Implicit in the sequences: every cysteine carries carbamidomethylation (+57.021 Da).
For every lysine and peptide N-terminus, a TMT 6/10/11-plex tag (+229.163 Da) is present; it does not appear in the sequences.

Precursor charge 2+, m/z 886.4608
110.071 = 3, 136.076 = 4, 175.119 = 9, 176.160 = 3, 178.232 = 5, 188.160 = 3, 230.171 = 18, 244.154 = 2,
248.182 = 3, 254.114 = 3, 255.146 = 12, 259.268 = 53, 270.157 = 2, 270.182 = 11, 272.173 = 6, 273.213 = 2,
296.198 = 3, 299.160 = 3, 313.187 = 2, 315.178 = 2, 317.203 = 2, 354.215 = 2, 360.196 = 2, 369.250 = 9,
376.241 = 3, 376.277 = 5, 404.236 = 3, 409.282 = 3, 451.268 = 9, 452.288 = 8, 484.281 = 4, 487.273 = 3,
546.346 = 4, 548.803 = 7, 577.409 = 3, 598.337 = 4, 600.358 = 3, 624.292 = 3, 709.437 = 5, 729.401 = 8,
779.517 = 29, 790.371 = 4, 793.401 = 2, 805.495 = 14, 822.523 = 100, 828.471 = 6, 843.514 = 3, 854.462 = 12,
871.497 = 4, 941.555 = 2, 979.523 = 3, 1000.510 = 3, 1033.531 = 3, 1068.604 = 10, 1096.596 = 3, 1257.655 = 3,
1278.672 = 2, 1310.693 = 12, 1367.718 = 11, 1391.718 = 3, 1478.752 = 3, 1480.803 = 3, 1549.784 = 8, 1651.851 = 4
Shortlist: {"SSM[Oxidation]IEVLNSDYIR": 0.90}
Monoisotopic mass: 1770.9025 Da; Precursor error: +2.6 ppm; Explained intensity: 19%; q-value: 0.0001; Observed mass: 1770.907 Da; Stretches of unproven order: M3-E5, V6-D10, Y11-I12
Annotated peaks: 136.076 = Imm-Y, 175.119 = y1, 230.171 = tag ion, 317.203 = b1, 376.241 = a2, 404.236 = b2, 451.268 = y3, 487.273 = b3-CH4SO, 600.358 = b4-CH4SO, 729.401 = b5-CH4SO, 793.401 = b5, 828.471 = b6-CH4SO, 854.462 = precursor-CH4SO²⁺, 941.555 = b7-CH4SO, 979.523 = y8, 1257.655 = b10-CH4SO, 1391.718 = y12-CH4SO

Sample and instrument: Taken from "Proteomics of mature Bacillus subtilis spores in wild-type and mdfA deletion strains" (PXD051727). Sample species: Bacillus subtilis PY79. Experimental condition: strain: PY79; material: mature spores; extract: high pH reversed-phase peptide fraction; fraction: 3. Proteolysis was carried out with trypsin. The measurements were made on Orbitrap Fusion.